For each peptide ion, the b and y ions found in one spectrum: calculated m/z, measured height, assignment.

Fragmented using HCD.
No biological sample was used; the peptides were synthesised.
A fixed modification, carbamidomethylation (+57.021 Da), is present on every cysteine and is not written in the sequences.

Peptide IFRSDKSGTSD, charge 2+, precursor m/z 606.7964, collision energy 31
221.077 / 100 [y2]
540.278 / 96 [b10^2+]
747.415 / 96 [b6]
496.762 / 79 [b9^2+]
619.320 / 75 [b5]
834.447 / 53 [b7]
891.468 / 49 [b8]
550.254 / 42 [y10^2+]
417.261 / 30 [b3]
594.273 / 29 [y6]
322.124 / 28 [y3]
466.178 / 28 [y5]
261.160 / 20 [b2]
134.045 / 12 [y1]

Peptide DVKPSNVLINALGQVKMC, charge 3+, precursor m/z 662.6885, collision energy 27
722.332 / 100 [y6]
576.325 / 59 [b11^2+]
853.478 / 39 [b8]
740.394 / 36 [b7]
835.416 / 36 [y7]
179.048 / 26 [y1]
438.184 / 25 [y3]
1020.497 / 21 [y9]
537.252 / 20 [y4]
427.243 / 19 [b8^2+]
483.785 / 18 [b9^2+]
540.806 / 16 [b10^2+]
310.089 / 14 [y2]
1151.642 / 14 [b11]
906.454 / 13 [y8]
966.562 / 12 [b9]
641.325 / 11 [b6]
665.311 / 11 [y5]
370.701 / 9 [b7^2+]
904.509 / 6 [b17^2+]
1133.581 / 6 [y10]
418.212 / 5 [y7^2+]
774.941 / 5 [b15^2+]
343.198 / 4 [b3]
567.294 / 4 [y10^2+]
1080.605 / 4 [b10]
215.103 / 3 [b2]
510.752 / 3 [y9^2+]
632.867 / 3 [b12^2+]
453.730 / 2 [y8^2+]
661.377 / 2 [b13^2+]
725.407 / 2 [b14^2+]
822.434 / 2 [y15^2+]
886.482 / 2 [y16^2+]
333.159 / 1 [y5^2+]
361.670 / 1 [y6^2+]
1264.726 / 1 [b12]

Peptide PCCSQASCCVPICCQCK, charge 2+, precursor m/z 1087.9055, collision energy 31
965.400 / 100 [y7]
755.263 / 26 [y5]
1471.562 / 16 [y11]
258.091 / 15 [b2]
595.233 / 12 [y4]
418.121 / 11 [b3]
633.212 / 10 [b5]
1384.530 / 9 [y10]
704.249 / 8 [b6]
1210.411 / 8 [b10]
1224.499 / 8 [y9]
1542.599 / 8 [y12]
1064.469 / 7 [y8]
505.153 / 6 [b4]
791.281 / 6 [b7]
307.143 / 5 [y2]
1111.342 / 5 [b9]
1757.690 / 4 [y14]
868.347 / 3 [y6]
951.312 / 3 [b8]
435.202 / 2 [y3]
1420.548 / 2 [b12]
1580.578 / 2 [b13]
1670.658 / 2 [y13]
1740.609 / 2 [b14]
1917.720 / 2 [y15]

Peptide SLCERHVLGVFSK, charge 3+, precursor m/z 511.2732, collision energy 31
666.348 / 100 [y11^2+]
783.357 / 41 [b6]
650.387 / 40 [y6]
392.182 / 38 [b6^2+]
526.769 / 36 [b9^2+]
537.303 / 30 [y5]
441.716 / 24 [b7^2+]
576.303 / 23 [b10^2+]
234.145 / 22 [y2]
147.113 / 20 [y1]
381.213 / 18 [y3]
201.123 / 15 [b2]
586.333 / 15 [y10^2+]
498.258 / 10 [b8^2+]
521.811 / 10 [y9^2+]
649.837 / 9 [b11^2+]
722.890 / 9 [y12^2+]
646.298 / 7 [b5]
749.456 / 7 [y7]
882.425 / 5 [b7]
693.353 / 4 [b12^2+]
361.154 / 3 [b3]
480.282 / 3 [y4]
1151.599 / 3 [b10]
443.761 / 1 [y8^2+]
886.515 / 1 [y8]

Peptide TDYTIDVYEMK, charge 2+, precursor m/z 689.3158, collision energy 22
784.355 / 100 [y6]
998.486 / 94 [y8]
1161.550 / 92 [y9]
897.439 / 83 [y7]
217.082 / 74 [b2]
581.278 / 50 [y9^2+]
380.145 / 39 [b3]
481.193 / 33 [b4]
570.259 / 28 [y4]
278.153 / 15 [y2]
669.328 / 15 [y5]
407.196 / 11 [y3]
594.277 / 9 [b5]
147.113 / 8 [y1]
1276.577 / 7 [y10]
709.304 / 6 [b6]
808.372 / 6 [b7]
1100.478 / 4 [b9]
638.792 / 2 [y10^2+]
971.436 / 2 [b8]
449.223 / 1 [y7^2+]
499.747 / 1 [y8^2+]
1231.519 / 1 [b10]

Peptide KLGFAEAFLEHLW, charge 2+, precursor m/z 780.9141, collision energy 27
622.327 / 100 [b11^2+]
678.869 / 88 [b12^2+]
1106.588 / 20 [b10]
318.181 / 14 [y2]
455.240 / 12 [y3]
1115.552 / 9 [y9]
1319.642 / 9 [y11]
1243.647 / 7 [b11]
242.186 / 6 [b2]
584.283 / 5 [y4]
977.545 / 5 [b9]
205.097 / 4 [y1]
517.313 / 4 [b5]
646.356 / 4 [b6]
717.393 / 4 [b7]
864.461 / 4 [b8]
915.472 / 4 [y7]
446.276 / 3 [b4]
697.367 / 3 [y5]
844.435 / 3 [y6]
1044.515 / 3 [y8]
1432.726 / 3 [y12]
299.208 / 1 [b3]
716.867 / 1 [y12^2+]
1262.620 / 1 [y10]

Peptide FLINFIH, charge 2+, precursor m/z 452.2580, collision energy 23
643.356 / 100 [y5]
261.160 / 45 [b2]
530.272 / 27 [y4]
156.077 / 15 [y1]
756.440 / 14 [y6]
269.161 / 6 [y2]
416.229 / 6 [y3]
488.287 / 6 [b4]
322.182 / 4 [y5^2+]
378.724 / 4 [y6^2+]
374.244 / 3 [b3]
635.355 / 1 [b5]

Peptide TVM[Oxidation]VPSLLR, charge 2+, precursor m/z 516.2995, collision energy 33
585.372 / 100 [y5]
831.476 / 39 [y7]
684.440 / 29 [y6]
348.159 / 25 [b3]
201.123 / 15 [b2]
175.119 / 8 [y1]
293.190 / 3 [y5^2+]
488.319 / 3 [y4]
447.227 / 2 [b4]
288.203 / 1 [y2]
401.287 / 1 [y3]
416.241 / 1 [y7^2+]

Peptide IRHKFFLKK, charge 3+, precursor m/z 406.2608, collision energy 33
268.177 / 100 [b4^2+]
535.360 / 85 [y4]
341.711 / 78 [b5^2+]
270.192 / 65 [b2]
147.113 / 58 [y1]
275.208 / 53 [y2]
682.429 / 48 [y5]
407.251 / 37 [b3]
829.483 / 25 [b6]
388.292 / 23 [y3]
415.245 / 22 [b6^2+]
471.787 / 16 [b7^2+]
942.567 / 13 [b7]
552.345 / 7 [y8^2+]
535.835 / 5 [b8^2+]
204.129 / 4 [b3^2+]
405.765 / 3 [y6^2+]